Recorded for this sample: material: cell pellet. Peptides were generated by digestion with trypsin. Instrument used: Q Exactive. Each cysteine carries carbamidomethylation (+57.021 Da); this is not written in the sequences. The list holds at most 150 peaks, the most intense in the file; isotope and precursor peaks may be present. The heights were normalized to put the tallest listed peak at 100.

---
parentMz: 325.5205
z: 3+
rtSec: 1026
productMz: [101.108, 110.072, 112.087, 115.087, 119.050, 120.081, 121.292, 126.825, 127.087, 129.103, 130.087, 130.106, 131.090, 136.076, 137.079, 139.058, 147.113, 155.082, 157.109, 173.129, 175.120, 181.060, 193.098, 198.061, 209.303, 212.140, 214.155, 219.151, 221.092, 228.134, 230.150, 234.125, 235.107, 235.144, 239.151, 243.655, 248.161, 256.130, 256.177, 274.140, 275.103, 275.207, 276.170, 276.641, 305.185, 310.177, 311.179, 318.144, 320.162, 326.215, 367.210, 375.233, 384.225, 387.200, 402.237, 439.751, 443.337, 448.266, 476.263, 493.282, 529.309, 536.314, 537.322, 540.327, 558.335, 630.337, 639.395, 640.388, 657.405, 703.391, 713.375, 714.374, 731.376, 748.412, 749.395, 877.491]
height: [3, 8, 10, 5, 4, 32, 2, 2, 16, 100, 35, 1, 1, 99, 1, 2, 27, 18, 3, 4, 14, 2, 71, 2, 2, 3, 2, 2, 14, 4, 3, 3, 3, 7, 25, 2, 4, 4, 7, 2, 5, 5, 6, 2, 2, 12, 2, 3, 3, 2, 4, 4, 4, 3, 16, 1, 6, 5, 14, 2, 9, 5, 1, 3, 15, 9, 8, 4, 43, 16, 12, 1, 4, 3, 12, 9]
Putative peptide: PGYVRPGTK
Estimated probability: 99%
Modifications: none
Formula: C44H71N13O12
Calculated mass: 973.5345 Da
Explained intensity: 56%
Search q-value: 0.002
Observed mass: 973.540 Da
Residues the ladder does not order: none
Assignments:
m/z 147.113: y1
m/z 248.161: y2
m/z 305.185: y3
m/z 402.237: y4
m/z 558.335: y5
m/z 657.405: y6
m/z 877.491: y8
m/z 155.082: b2
m/z 318.144: b3
m/z 129.103: y1-H2O
m/z 130.087: y1-NH3
m/z 230.150: y2-H2O
m/z 384.225: y4-H2O
m/z 540.327: y5-H2O
m/z 639.395: y6-H2O
m/z 640.388: y6-NH3
m/z 127.087: a2
m/z 256.130: PGT internal
m/z 320.162: GYV internal
m/z 476.263: GYVR internal
m/z 101.108: immonium K
m/z 112.087: immonium R-NH3
m/z 136.076: immonium Y
m/z 130.106: y1-H2O 13C
m/z 131.090: y1-NH3 13C
m/z 137.079: immonium Y 13C